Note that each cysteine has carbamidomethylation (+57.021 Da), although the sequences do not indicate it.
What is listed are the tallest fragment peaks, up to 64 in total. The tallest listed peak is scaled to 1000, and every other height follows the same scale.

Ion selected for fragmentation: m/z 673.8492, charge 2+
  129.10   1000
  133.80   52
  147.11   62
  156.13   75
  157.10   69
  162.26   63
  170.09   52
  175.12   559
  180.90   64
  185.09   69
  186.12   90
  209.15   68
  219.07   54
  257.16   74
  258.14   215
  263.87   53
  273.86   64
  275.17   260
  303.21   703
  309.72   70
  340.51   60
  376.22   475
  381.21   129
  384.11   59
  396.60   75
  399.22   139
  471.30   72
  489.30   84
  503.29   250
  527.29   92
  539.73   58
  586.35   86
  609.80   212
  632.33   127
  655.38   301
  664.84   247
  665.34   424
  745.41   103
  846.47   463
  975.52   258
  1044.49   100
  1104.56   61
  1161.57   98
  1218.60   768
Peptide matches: {"KGGEETLEAEKR": "99%"}
Formula: C55H95N17O22; Precursor mass error: +0.1 ppm; Backbone bonds with an ion: 10 of 11; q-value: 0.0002; Organism: Homo sapiens; Observed mass: 1345.684 Da; Order not fixed by the main ion series: A9-E10
What each peak is:
mz,ion
175.12,y1
186.12,b2
258.14,internal EK
303.21,y2
503.29,y4
609.80,y11^2
632.33,y5
664.84,parent-H2O^2
665.34,parent-NH3^2
745.41,y6
846.47,y7
975.52,y8
1044.49,b10
1104.56,y9
1161.57,y10
1218.60,y11

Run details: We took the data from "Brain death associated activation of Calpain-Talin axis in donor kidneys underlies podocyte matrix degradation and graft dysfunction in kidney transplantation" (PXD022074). The material is from Homo sapiens. Sample conditions: run type: fraction series; material: kidney cortex biopsy, pooled; fraction: gel slice 07. Peptides were produced with trypsin as the protease. Acquisition instrument: Q Exactive HF.